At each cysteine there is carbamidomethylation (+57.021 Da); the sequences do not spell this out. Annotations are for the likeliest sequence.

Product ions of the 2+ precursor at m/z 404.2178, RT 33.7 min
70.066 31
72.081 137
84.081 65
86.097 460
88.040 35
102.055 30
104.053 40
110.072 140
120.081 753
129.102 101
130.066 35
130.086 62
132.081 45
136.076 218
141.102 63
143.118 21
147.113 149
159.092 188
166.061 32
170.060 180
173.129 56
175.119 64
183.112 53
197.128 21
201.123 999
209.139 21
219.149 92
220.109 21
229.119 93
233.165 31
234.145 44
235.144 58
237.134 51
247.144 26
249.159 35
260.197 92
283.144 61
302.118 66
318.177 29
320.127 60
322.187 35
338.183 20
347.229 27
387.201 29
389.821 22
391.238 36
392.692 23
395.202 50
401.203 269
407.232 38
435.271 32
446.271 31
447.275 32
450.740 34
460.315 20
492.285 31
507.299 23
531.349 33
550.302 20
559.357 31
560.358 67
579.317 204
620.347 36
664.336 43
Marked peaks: 147.113 -> y(1), 260.197 -> y(2), 391.238 -> y(3), 492.285 -> y(4), 579.317 -> y(5), 229.119 -> b(2), 129.102 -> y(1)-H2O, 130.086 -> y(1)-NH3, 88.040 -> a(1), 201.123 -> a(2), 302.118 -> internal STM-H2O, 320.127 -> internal STM, 84.081 -> Imm-K-NH3, 86.097 -> Imm-L/I, 104.053 -> Imm-M
Proposed peptide: DLSTMIK
Match confidence: confident, 98%
Other possibilities: none close
Formula: C34H62N8O12S
Error: +0.3 ppm
Intensity explained: 42%
Backbone bonds with an ion: 5 of 6
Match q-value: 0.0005
Source protein: Protein ROP (PSYICH_LOCUS11462, A0A9P0GIJ9)
Species: Psylliodes chrysocephalus
Neutral mass: 806.421 Da

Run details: Sample from Psylliodes chrysocephalus. Whole bodies of four females pooled, urea/thiourea extraction, chloroform/methanol precipitation, trypsin digestion in RapiGest, C18 StageTip cleanup; nano-LC reversed phase on Q Exactive HF, data-dependent top-10 HCD, label-free quantification in MaxQuant. Sample details: material: whole body, adult females (pool of 4). Protease for the digest: trypsin. MS/MS fragmentation: HCD.